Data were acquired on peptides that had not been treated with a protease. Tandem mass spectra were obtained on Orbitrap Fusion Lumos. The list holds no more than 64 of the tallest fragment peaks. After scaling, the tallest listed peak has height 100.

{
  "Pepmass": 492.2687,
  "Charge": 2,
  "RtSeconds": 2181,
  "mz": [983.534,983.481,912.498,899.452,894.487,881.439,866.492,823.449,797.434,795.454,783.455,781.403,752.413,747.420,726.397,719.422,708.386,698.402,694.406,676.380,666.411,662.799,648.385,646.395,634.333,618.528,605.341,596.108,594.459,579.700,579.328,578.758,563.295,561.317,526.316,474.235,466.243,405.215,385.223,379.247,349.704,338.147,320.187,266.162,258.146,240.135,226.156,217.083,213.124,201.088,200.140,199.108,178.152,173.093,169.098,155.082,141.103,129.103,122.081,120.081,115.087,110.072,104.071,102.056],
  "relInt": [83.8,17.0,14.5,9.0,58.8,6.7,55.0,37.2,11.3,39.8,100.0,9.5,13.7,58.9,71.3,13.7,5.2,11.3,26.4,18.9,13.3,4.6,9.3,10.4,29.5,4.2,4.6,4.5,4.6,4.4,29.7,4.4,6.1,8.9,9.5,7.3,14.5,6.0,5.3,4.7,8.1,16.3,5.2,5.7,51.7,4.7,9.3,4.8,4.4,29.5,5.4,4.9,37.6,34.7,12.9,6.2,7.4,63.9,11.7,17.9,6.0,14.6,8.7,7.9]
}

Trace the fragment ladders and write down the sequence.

Charge 2+ and m/z 492.2687 put the neutral mass of the precursor at 982.523 Da.

y series (read from the C-terminus; start 19.018, water plus a proton):
y? 258.146: +239.128 = an unassigned stretch
y? 405.215: +147.069 = F
y? 646.395: +241.180 = tentatively K + L/I, order unknown
y? 783.455: +137.060 = H
y? 912.498: +129.043 = E
Last y -> MH+ (whole peptide): 71.03 = A

Beginning at a proton (1.007), read the b ions from the N-terminus:
b2 201.088: +200.081 = tentatively A + E, or C + P, order unknown
b3 338.147: +137.059 = H
b4 466.243: +128.096 = K
b5 579.328: +113.085 = L/I
b6 726.397: +147.069 = F
b7 823.449: +97.052 = P
b8 894.487: +71.038 = A
Delta mass, final b ion to full peptide (MH+ minus water): 71.03 = A

Match: AEHKIFPAA, calculated mass 982.524 Da. The mass differences alone cannot distinguish L from I.

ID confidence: high, 99%
Assignments:
mz,ion
258.146,y3
405.215,y4
646.395,y6
783.455,y7
912.498,y8
201.088,b2
338.147,b3
466.243,b4
579.328,b5
726.397,b6
823.449,b7
894.487,b8
240.135,y3-H2O
561.317,b5-H2O
708.386,b6-H2O
173.093,a2
698.402,a6
795.454,a7
866.492,a8
983.534,prec
141.103,int(PA-CO)
169.098,int(PA)
266.162,int(HK)
379.247,int(HKI)
526.316,int(HKIF)
102.056,imm E
110.072,imm H
120.081,imm F